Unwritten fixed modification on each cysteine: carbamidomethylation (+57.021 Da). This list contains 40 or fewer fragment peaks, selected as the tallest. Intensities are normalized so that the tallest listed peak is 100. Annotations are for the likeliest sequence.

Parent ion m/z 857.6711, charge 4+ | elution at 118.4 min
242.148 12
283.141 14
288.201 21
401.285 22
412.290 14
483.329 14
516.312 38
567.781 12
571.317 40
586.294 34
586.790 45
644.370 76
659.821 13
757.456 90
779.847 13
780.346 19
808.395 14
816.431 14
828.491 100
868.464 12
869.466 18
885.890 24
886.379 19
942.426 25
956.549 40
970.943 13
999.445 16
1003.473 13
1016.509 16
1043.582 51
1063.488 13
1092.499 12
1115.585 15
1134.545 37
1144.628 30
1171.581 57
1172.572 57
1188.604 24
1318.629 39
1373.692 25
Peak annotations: 242.148 is int. IQ, 288.201 is y2, 401.285 is y3, 412.290 is b4, 483.329 is b5, 516.312 is y4, 644.370 is y5, 757.456 is y6, 779.847 is b14^2, 780.346 is b14^2+i, 816.431 is b8, 828.491 is y7, 885.890 is b16^2, 942.426 is b17^2, 956.549 is y8, 970.943 is b18^2, 999.445 is b19^2, 1043.582 is y9, 1063.488 is b20^2, 1144.628 is y10
Candidates, best first:
1) KAVLASMDNENM[Oxidation]HTPDIGGQGTTSQAIQDIIR - 0.85
2) KAVLASM[Oxidation]DNENMHTPDIGGQGTTSQAIQDIIR - 0.10
Mods: oxidation on M12; Elemental formula: C141H235N43O52S2; Precursor mass error: +1.3 ppm; Intensity explained: 56%; Bonds covered: 18 of 31; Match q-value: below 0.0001; Protein's organism: Mus musculus

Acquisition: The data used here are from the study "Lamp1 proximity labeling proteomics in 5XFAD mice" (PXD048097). The material is from Mus musculus. Sample conditions: treatment: proximity labeling with Lamp1 bait. Enzymatic digestion was performed using trypsin. Fragmentation was carried out by HCD, with Q Exactive as the instrument.